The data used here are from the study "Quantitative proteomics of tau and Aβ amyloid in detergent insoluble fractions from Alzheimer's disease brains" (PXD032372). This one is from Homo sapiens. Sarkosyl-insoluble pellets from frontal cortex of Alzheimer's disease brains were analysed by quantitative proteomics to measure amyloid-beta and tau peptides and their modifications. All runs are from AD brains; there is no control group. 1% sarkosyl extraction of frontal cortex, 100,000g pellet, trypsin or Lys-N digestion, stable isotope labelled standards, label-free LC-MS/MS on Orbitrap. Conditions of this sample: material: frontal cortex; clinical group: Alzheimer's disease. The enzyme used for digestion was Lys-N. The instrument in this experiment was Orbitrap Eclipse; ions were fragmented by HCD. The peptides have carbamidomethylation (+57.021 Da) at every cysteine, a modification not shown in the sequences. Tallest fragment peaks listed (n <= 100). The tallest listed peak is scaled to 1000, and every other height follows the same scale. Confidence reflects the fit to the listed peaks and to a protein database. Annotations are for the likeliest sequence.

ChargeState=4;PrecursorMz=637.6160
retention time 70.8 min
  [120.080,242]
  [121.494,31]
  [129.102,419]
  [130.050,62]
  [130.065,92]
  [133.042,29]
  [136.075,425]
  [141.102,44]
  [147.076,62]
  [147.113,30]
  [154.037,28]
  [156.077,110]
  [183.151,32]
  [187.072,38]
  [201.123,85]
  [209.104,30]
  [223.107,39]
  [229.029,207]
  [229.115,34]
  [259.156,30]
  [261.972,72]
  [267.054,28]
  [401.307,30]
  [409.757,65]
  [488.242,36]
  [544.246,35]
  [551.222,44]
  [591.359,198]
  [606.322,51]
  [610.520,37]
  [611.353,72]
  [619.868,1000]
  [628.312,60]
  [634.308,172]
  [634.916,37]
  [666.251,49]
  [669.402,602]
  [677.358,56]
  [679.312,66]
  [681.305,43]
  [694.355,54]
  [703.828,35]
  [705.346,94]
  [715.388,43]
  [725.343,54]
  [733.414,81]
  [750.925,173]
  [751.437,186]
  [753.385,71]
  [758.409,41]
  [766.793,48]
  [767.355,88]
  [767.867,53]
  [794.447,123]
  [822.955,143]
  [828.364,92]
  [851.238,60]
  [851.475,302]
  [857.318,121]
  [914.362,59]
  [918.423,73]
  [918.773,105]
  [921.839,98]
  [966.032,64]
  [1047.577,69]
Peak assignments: Y immonium 136.075, internal-DL-CO 201.123, internal-DL 229.115, y10++ 591.359, y11-NH3++ 611.353, y11++ 619.868, y12++ 669.402, b6 733.414, y13++ 750.925, y14++ 794.447, y15++ 822.955, y16++ 851.475, b10 1047.577
Call: KVKYVDLGGSYVGPTQNRILRLA, highly likely
Mods: none
Mass error: +0.6 ppm
Explained intensity: 46%
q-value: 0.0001
Source protein: Amine oxidase [flavin-containing] B (MAOB, P27338)
Position in protein: 50-72